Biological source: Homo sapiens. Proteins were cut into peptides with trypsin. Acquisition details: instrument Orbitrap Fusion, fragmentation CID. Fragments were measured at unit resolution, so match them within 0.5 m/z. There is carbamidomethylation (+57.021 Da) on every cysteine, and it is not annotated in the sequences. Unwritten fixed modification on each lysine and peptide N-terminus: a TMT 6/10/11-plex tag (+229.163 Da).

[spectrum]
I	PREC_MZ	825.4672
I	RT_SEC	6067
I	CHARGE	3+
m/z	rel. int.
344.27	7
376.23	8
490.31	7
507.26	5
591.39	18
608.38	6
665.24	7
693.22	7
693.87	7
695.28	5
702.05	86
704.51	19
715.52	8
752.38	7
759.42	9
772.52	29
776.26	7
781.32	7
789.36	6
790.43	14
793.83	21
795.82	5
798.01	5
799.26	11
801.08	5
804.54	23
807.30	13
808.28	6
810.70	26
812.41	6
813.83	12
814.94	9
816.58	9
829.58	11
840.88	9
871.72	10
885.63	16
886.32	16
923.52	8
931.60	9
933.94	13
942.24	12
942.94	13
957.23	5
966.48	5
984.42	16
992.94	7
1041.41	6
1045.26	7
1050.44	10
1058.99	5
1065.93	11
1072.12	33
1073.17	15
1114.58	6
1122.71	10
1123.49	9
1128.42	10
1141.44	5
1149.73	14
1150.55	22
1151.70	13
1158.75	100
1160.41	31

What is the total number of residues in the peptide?
Length: 15 residues.

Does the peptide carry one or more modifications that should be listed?
No, nothing to report.

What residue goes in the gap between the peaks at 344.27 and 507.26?
Measured gap 162.99 versus residue mass 163.06: a match to tyrosine (Y).

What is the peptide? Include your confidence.
NYTSVYDKNNLLTNK
Confidence: very high, 99%

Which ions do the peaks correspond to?
| m/z | ion |
|---|---|
| 344.27 | b1+ |
| 376.23 | y1+ |
| 507.26 | b2+ |
| 591.39 | y3+ |
| 608.38 | b3+ |
| 695.28 | b4+ |
| 702.05 | y8++ |
| 704.51 | y4+ |
| 715.52 | b8++ |
| 759.42 | y9++ |
| 772.52 | b9++ |
| 829.58 | b10++ |
| 840.88 | y10++ |
| 886.32 | b11++ |
| 931.60 | y6+ |
| 942.94 | b12++ |
| 1050.44 | b14++ |

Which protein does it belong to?
Guanine deaminase (GDA, Q9Y2T3), residues 260 to 274.

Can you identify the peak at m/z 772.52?
m/z 772.52 represents b9++, namely the first 9 residues (NYTSVYDKN), charge 2+.